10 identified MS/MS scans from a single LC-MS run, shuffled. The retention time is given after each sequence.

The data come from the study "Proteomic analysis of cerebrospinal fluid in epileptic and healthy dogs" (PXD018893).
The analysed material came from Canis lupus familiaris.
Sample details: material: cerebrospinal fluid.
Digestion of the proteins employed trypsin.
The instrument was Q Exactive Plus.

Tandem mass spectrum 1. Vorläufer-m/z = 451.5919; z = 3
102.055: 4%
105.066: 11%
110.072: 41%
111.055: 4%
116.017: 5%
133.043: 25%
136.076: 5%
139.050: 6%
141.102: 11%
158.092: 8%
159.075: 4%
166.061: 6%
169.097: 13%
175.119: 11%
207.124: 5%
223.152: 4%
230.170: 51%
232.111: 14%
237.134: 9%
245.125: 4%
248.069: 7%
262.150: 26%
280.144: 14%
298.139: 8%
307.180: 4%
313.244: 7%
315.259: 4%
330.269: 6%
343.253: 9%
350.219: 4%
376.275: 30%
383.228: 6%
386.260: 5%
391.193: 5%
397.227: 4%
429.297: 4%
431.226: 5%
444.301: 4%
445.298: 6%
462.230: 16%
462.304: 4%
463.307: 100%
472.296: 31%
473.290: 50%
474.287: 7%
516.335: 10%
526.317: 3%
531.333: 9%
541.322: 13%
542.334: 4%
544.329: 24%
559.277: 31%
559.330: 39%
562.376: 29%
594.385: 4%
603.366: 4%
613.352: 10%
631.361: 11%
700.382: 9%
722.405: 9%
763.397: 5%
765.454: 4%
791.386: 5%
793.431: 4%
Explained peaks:
y2: 463.307
whole tag: 230.170
b2: 473.290
y1: 376.275
y3: 562.376
immonium C(cam): 133.043
b3: 544.329
b4: 631.361
b4-H2O: 613.352
a3: 516.335
y4: 722.405
a2: 445.298
b5: 791.386
a5: 763.397
y2-H2O 2+: 223.152
a4: 603.366
b4-H2O 2+: 307.180
b3-H2O: 526.317
Shortlist:
1. DK(+229.16)ASC(+57.02)VSK(+229.16) - 99%
Eluted at 45.5 min

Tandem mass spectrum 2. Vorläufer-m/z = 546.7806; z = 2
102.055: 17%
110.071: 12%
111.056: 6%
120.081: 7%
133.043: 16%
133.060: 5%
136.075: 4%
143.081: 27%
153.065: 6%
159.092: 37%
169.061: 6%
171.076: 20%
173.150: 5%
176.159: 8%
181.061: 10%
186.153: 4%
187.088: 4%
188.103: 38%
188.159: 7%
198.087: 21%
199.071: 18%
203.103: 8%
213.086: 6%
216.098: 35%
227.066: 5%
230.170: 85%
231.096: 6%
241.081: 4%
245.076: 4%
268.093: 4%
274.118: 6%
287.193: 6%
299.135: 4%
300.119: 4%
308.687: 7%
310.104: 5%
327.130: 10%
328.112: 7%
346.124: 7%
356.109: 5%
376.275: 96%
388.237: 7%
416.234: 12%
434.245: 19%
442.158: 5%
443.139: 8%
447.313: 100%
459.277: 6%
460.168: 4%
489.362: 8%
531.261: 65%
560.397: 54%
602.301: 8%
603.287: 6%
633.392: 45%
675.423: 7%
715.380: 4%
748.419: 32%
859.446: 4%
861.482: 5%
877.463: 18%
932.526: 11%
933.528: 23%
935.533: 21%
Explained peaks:
y2: 447.313
y1: 376.275
whole tag: 230.170
y3: 633.392
a2: 188.103
immonium W: 159.092
b2: 216.098
y4: 748.419
b2-H2O: 198.087
y5: 877.463
b2-NH3: 199.071
immonium E: 102.055
b3-H2O: 327.130
int TE-CO: 203.103
b4-NH3: 443.139
b3-NH3: 328.112
int TED: 346.124
int TE: 231.096
int TE-H2O: 213.086
int ED-H2O: 227.066
b4-H2O: 442.158
b4: 460.168
y5-H2O: 859.446
int ED: 245.076
Shortlist:
1. NTEDWAK(+229.16) - 99%
Eluted at 55.6 min

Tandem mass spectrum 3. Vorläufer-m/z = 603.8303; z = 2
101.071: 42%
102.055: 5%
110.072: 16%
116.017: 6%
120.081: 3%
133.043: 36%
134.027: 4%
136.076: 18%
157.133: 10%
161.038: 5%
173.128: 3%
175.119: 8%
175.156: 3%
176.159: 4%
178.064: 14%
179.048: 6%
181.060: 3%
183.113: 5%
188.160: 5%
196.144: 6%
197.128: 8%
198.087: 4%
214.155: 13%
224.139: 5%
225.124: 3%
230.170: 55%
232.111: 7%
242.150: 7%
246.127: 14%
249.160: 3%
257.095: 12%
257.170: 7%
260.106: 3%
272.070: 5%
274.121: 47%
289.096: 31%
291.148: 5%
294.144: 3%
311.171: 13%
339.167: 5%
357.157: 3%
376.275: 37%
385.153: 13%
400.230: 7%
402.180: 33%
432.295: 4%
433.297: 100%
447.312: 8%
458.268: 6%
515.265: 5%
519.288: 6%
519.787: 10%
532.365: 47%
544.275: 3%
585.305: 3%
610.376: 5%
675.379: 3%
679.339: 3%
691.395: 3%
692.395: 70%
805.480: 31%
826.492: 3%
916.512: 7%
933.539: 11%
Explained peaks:
y2: 433.297
y4: 692.395
whole tag: 230.170
y3: 532.365
b2: 274.121
immonium Q: 101.071
y1: 376.275
immonium C(cam): 133.043
b3: 402.180
int C(+57.02)Q: 289.096
y5: 805.480
a2: 246.127
int QL-CO: 214.155
b3-NH3: 385.153
y6: 933.539
y6-NH3: 916.512
int QL: 242.150
int C(+57.02)V-CO: 232.111
b4: 515.265
int C(+57.02)V: 260.106
Shortlist:
1. LC(+57.02)QLC(+57.02)VGK(+229.16) - 99%
Eluted at 63.2 min

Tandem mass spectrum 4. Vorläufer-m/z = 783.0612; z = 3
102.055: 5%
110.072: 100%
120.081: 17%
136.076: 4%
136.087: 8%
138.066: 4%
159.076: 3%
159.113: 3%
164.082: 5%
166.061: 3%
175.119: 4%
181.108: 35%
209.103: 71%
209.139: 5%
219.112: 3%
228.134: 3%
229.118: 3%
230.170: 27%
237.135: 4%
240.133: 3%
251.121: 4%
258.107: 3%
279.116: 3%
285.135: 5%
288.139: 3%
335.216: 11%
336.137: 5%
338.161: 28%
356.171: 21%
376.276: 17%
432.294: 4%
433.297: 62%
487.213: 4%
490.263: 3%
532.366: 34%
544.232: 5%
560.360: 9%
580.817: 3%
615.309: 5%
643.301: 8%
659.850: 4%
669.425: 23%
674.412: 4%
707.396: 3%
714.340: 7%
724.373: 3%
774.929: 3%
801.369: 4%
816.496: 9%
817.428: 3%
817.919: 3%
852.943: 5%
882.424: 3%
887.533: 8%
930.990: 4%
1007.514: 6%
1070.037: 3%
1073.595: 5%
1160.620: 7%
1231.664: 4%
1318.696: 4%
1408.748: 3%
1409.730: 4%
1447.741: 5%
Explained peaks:
immonium H: 110.072
b2: 209.103
y2: 433.297
a2: 181.108
y3: 532.366
b3-H2O: 338.161
whole tag: 230.170
y4: 669.425
b3: 356.171
immonium F: 120.081
y1: 376.276
y4 2+: 335.216
y5: 816.496
b6: 643.301
y6: 887.533
y9: 1160.620
b7: 714.340
y15 2+: 852.943
b5: 544.232
y8: 1073.595
int FMG: 336.137
int FH: 285.135
int HV-CO: 209.139
immonium E: 102.055
a6: 615.309
y12: 1447.741
b4: 487.213
b8: 801.369
y11: 1318.696
y10: 1231.664
int FM-CO: 251.121
y11 2+: 659.850
int HV: 237.135
y17 2+: 930.990
int GEA: 258.107
int AS: 159.076
int GVA: 228.134
y9 2+: 580.817
b9-H2O: 882.424
y12 2+: 724.373
y19 2+: 1070.037
int FM: 279.116
y14 2+: 817.428
int MGV: 288.139
int AF: 219.112
int VE: 229.118
Shortlist:
1. HAFMGVASVESASGEAFHVGK(+229.16) - 99%
Eluted at 82.9 min

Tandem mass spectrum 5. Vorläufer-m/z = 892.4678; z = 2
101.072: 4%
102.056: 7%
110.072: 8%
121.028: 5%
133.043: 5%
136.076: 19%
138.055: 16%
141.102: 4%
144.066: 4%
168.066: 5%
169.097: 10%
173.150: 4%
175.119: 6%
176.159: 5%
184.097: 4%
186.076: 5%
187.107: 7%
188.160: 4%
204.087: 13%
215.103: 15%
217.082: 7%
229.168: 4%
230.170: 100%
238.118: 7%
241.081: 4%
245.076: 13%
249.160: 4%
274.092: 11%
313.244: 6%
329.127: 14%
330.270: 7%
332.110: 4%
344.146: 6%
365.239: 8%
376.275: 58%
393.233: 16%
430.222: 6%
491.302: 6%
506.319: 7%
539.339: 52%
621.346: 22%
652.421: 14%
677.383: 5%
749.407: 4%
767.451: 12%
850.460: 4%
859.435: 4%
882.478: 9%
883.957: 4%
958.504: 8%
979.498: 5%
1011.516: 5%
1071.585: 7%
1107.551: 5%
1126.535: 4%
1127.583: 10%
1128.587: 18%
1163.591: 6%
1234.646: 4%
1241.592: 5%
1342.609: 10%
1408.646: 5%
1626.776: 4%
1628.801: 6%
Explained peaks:
whole tag: 230.170
y1: 376.275
b3: 621.346
immonium Y: 136.076
b1: 393.233
a1: 365.239
immonium E: 102.056
b2: 506.319
y2: 491.302
y7: 1163.591
y3: 677.383
b9: 1408.646
b7: 1107.551
b6: 979.498
immonium Q: 101.072
precursor-NH3 2+: 883.957
b5: 850.460
b4: 749.407
Shortlist:
1. (+229.16)-YLDQTEQWDK(+229.16) - 99%
Eluted at 82.8 min

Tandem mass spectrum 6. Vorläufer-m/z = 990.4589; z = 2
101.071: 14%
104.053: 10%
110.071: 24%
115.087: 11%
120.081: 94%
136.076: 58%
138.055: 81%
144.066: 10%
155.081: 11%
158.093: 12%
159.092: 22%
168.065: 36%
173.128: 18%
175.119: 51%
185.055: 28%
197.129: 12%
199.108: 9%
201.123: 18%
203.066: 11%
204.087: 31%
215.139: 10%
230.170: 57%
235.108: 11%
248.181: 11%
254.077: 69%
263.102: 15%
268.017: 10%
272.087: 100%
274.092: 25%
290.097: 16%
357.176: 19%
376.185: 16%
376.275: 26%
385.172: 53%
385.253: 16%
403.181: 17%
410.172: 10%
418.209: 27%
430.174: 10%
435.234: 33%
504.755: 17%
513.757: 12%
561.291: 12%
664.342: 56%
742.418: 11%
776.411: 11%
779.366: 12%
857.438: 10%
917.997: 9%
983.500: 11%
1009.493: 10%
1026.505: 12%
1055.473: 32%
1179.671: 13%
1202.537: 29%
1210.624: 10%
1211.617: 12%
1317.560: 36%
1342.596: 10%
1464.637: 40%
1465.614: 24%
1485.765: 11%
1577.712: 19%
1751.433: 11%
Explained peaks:
b3-H2O: 272.087
immonium F: 120.081
immonium Y: 136.076
y5: 664.342
b4-H2O: 385.172
y1: 175.119
y11: 1464.637
y10: 1317.560
y3: 435.234
y8: 1055.473
y9: 1202.537
b2-H2O: 185.055
y3-NH3: 418.209
y12: 1577.712
int SI: 201.123
int SI-CO: 173.128
b4: 403.181
b3: 290.097
int LFD: 376.185
int FD: 263.102
immonium Q: 101.071
y1-NH3: 158.093
y6: 779.366
int FD-CO: 235.108
b2: 203.066
int FDF: 410.172
Shortlist:
1. DSSILFDFFEDTQPYR - 99%
Eluted at 125.7 min

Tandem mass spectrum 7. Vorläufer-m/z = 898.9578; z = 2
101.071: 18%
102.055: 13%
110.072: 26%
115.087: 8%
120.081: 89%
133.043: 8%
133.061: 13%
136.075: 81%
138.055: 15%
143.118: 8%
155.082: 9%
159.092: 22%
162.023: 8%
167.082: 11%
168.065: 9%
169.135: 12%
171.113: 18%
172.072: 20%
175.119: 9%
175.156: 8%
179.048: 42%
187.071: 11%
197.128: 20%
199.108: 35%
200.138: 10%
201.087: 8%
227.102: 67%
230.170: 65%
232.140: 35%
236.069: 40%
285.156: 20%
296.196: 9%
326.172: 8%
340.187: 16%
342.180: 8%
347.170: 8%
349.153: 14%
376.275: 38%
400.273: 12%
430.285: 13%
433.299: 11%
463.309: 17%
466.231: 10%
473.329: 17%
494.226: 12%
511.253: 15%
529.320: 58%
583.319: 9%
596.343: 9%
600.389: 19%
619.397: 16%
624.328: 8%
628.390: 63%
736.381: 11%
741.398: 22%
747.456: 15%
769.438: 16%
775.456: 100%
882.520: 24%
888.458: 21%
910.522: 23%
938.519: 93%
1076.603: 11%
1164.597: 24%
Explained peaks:
b5: 775.456
b6: 938.519
immonium F: 120.081
immonium Y: 136.075
int PE: 227.102
whole tag: 230.170
b4: 628.390
b3: 529.320
y1: 179.048
y2: 236.069
int PE-CO: 199.108
a6: 910.522
int LGN: 285.156
int GN: 172.072
a4: 600.389
int LG: 171.113
int PEL: 340.187
int PELGN: 511.253
a5: 747.456
y3: 349.153
immonium E: 102.055
b2: 400.273
int LG-CO: 143.118
immonium C(cam): 133.043
Shortlist:
1. (+229.16)-GLEVFYPELGNIGC(+57.02) - 99%
Eluted at 122.4 min

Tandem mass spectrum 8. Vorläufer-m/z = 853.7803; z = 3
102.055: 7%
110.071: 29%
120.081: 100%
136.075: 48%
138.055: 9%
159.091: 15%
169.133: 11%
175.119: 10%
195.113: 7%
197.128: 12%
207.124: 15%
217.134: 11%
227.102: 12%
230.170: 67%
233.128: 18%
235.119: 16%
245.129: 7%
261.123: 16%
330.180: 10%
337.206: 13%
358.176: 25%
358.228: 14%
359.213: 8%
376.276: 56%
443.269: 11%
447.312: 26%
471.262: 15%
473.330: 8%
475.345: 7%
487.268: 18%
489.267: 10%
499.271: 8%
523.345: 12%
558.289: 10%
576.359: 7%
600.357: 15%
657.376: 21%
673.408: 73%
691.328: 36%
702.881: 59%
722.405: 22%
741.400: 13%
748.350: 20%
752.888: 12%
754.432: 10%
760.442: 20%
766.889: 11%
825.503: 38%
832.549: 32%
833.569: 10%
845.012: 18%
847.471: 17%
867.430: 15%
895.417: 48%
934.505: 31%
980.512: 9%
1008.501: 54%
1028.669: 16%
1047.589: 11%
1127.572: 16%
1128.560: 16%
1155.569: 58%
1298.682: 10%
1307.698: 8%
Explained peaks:
immonium F: 120.081
y4: 673.408
whole tag: 230.170
y11 2+: 702.881
b8: 1155.569
y1: 376.276
b7: 1008.501
b6: 895.417
immonium Y: 136.075
b4: 691.328
y7: 934.505
y2: 447.312
int PPY: 358.176
y5: 760.442
b5: 748.350
int PY-CO: 233.128
y6: 847.471
a8: 1127.572
int PY: 261.123
b2-H2O: 471.262
b1: 358.228
y4 2+: 337.206
int PE: 227.102
int FP-CO: 217.134
y8: 1047.589
b3-H2O: 558.289
b2: 489.267
a7: 980.512
y10: 1307.698
int FP: 245.129
int PP: 195.113
y3: 576.359
immonium E: 102.055
Shortlist:
1. (+229.16)-QMSN(+0.98)GFLFPPYLSSSPEAK(+229.16) - 99%
Eluted at 108.5 min

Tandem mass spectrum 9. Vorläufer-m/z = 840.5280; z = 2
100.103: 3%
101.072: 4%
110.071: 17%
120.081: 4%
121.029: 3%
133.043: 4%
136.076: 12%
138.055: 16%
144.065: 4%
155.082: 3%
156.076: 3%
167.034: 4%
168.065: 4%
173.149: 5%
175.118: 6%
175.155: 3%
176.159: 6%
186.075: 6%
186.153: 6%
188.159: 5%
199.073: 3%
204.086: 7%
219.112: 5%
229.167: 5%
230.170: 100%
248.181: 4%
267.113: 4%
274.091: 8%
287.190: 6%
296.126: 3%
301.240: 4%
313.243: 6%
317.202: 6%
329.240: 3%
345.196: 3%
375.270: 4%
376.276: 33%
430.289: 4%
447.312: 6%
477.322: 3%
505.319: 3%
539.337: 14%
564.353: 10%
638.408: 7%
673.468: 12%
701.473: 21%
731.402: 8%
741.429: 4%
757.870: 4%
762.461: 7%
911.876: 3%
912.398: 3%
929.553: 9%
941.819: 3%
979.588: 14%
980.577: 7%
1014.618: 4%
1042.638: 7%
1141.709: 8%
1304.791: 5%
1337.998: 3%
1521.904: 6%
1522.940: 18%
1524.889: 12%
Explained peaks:
whole tag: 230.170
y1: 376.276
b3: 701.473
y6: 979.588
y2: 539.337
immonium Y: 136.076
a3: 673.468
b5: 929.553
b7: 1141.709
b6: 1042.638
y3: 638.408
b1: 287.190
b8: 1304.791
Shortlist:
1. (+229.16)-GGK(+229.16)PMIVYK(+229.16) - 99%
Eluted at 70.9 min

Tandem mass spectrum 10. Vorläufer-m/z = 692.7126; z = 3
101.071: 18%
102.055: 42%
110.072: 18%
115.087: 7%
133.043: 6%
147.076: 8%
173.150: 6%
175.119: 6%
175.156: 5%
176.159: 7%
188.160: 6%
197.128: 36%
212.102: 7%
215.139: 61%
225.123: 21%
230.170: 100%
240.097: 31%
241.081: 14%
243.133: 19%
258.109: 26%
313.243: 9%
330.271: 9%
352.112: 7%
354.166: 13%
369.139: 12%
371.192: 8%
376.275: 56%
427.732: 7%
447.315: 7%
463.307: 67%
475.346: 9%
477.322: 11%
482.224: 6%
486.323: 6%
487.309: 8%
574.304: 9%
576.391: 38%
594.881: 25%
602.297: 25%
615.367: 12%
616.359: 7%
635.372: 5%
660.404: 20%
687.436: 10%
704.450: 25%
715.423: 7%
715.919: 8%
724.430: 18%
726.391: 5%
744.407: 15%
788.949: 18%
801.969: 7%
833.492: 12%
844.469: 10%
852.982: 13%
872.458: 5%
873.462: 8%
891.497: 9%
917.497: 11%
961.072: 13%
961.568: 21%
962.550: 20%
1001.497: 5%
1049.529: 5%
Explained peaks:
whole tag: 230.170
y2: 463.307
a2: 215.139
y1: 376.275
a1: 102.055
y3: 576.391
int EQ-H2O: 240.097
int EQ: 258.109
y4: 704.450
b2-H2O: 225.123
y7 2+: 660.404
b2: 243.133
y9 2+: 788.949
immonium Q: 101.071
y8 2+: 724.430
int EQK(+229.16)E: 744.407
b3-H2O: 354.166
y10 2+: 852.982
y5: 833.492
int EQK(+229.16): 615.367
y11 2+: 917.497
y10-NH3 2+: 844.469
int LEQ: 371.192
y8-NH3 2+: 715.919
int K(+229.16)E: 487.309
y8-H2O 2+: 715.423
int QK(+229.16): 486.323
b4-H2O: 482.224
Shortlist:
1. ELEQEQK(+229.16)EEQLSK(+229.16) - 99%
Eluted at 59.0 min